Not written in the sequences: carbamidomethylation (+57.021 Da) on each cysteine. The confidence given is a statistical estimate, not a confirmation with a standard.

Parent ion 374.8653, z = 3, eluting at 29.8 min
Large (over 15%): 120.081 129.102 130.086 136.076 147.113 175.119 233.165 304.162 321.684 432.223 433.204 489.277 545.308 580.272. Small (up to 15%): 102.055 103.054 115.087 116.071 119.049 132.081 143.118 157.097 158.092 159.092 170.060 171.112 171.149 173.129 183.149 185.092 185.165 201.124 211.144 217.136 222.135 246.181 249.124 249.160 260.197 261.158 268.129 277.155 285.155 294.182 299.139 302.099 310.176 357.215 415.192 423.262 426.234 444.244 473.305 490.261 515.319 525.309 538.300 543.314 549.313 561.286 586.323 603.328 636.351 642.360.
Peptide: KLDSVFEER (secure, 99%)
Chemical formula: C49H79N13O17; Theoretical neutral mass: 1121.5717 Da; Source protein: Matrix metalloproteinase-9 (MMP9, P14780); Location: 566-574; Residues whose order the peaks leave open: K1-D3
Assignments: Imm-E (102.055) | Imm-F (120.081) | y1-NH3 (158.092) | y1 (175.119) | y2 (304.162) | b3 (357.215) | y3-H2O (415.192) | b4-H2O (426.234) | y3 (433.204) | b4 (444.244) | a5 (515.319) | b5-H2O (525.309) | b5 (543.314) | y4 (580.272)

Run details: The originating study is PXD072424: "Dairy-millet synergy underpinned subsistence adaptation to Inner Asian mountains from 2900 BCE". Sample: Homo sapiens. Palaeoproteomic analysis of archaeological human dental calculus from a long-used mountain cemetery, spanning about 3000 BCE to 1400 CE. It traces dairy consumption, including the milk species, over time alongside isotope evidence for millet consumption. Each run is calculus from one individual, with one individual injected twice. Experimental condition: material: dental calculus; extract: EDTA demineralization, FASP tryptic digest. Proteolysis was carried out with trypsin. Measurements were performed with Q Exactive HF as the instrument.